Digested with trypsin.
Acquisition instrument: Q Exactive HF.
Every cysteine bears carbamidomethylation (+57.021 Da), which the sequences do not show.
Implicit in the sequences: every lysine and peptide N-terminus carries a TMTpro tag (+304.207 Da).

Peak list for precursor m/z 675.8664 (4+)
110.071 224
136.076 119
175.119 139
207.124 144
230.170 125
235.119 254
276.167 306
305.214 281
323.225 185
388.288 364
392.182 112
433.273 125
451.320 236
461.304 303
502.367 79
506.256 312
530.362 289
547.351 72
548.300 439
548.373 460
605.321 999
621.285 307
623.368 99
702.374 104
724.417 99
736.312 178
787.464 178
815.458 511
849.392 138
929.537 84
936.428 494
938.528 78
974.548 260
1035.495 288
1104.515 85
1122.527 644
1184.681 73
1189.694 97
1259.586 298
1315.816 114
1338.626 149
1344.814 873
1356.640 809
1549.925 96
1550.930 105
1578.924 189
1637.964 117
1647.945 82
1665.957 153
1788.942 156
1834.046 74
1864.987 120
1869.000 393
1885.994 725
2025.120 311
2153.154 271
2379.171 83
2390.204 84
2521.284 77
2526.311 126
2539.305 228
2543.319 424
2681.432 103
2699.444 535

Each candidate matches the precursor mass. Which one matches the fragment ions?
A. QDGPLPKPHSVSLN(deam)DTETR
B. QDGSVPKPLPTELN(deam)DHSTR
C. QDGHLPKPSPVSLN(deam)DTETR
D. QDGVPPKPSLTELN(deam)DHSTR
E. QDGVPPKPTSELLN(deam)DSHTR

A. Number of matched b and y ions: 22 for A, 8 for B, 14 for C, 8 for D and 8 for E.

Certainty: 99%
Fragment matches:
110.071 → Imm-H
175.119 → y1
207.124 → internal PH-CO
235.119 → internal PH
276.167 → y2
305.214 → whole tag
433.273 → b1
502.367 → internal PK-CO
506.256 → y4
530.362 → internal PK
548.300 → b2
605.321 → b3
621.285 → y5
702.374 → b4
736.312 → y6
787.464 → a5
815.458 → b5
849.392 → y7
936.428 → y8
1035.495 → y9
1104.515 → y10-H2O
1122.527 → y10
1259.586 → y11
1338.626 → y12-H2O
1344.814 → b7
1356.640 → y12
1550.930 → a9
1578.924 → b9
1637.964 → a10
1647.945 → b10-H2O
1665.957 → b10
1788.942 → y13
1834.046 → b12-H2O
1885.994 → y14
2153.154 → y17